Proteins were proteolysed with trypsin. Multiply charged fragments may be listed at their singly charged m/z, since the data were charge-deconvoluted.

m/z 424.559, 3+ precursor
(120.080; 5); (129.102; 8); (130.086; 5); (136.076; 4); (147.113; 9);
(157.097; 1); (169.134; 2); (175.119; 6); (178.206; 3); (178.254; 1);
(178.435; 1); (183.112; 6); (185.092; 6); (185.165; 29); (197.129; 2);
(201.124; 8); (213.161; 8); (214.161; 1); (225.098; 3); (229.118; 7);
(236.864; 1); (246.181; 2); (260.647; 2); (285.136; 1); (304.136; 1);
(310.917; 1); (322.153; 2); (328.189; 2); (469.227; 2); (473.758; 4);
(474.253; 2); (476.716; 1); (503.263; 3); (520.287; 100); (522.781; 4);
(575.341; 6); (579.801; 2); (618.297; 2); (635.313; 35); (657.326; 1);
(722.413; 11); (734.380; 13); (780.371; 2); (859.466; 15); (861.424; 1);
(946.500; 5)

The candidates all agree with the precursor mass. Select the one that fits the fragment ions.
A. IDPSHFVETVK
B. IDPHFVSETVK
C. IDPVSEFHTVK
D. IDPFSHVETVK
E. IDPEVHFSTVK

A
Counting the matched b and y ions gives 9 for A, 6 for B, 6 for C, 7 for D and 6 for E.

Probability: 0.99
Explained peaks:
ion	m/z
y7	859.466
y6	722.413
y1	147.113
a2	201.124
y1-H2O	129.102
b2	229.118
y5	575.341
immonium F	120.080
y1-NH3	130.086
y8	946.500
y8++	473.758
y2	246.181
y10++	579.801
PSH internal	322.153